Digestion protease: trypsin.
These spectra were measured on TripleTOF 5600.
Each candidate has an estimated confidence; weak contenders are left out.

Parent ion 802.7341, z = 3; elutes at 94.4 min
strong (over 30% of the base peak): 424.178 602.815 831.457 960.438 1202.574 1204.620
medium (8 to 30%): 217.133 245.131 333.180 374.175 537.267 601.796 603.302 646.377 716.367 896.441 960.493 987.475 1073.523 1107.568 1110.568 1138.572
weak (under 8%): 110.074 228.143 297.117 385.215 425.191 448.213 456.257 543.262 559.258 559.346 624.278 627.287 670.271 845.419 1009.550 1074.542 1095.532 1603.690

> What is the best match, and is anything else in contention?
{"RVEAM[+15.9949]IEDLEPFEGQSLLDAK": "99%"}

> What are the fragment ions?
217.133 -> int PF-CO, 245.131 -> int PF, 333.180 -> y3, 385.215 -> b3, 456.257 -> b4, 537.267 -> b9++, 559.346 -> y5, 601.796 -> b10++, 602.815 -> y11++, 603.302 -> b5, 646.377 -> y6, 716.367 -> b6, 831.457 -> y8, 845.419 -> b7, 960.438 -> b8, 960.493 -> y9, 1073.523 -> b9, 1107.568 -> y10, 1138.572 -> b10-CH4SO, 1202.574 -> b10, 1204.620 -> y11

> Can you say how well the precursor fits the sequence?
The error is +0.8 ppm, given a calculated m/z of 802.7334.

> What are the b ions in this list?
b3, b4, b5, b6, b7, b8, b9 and b10.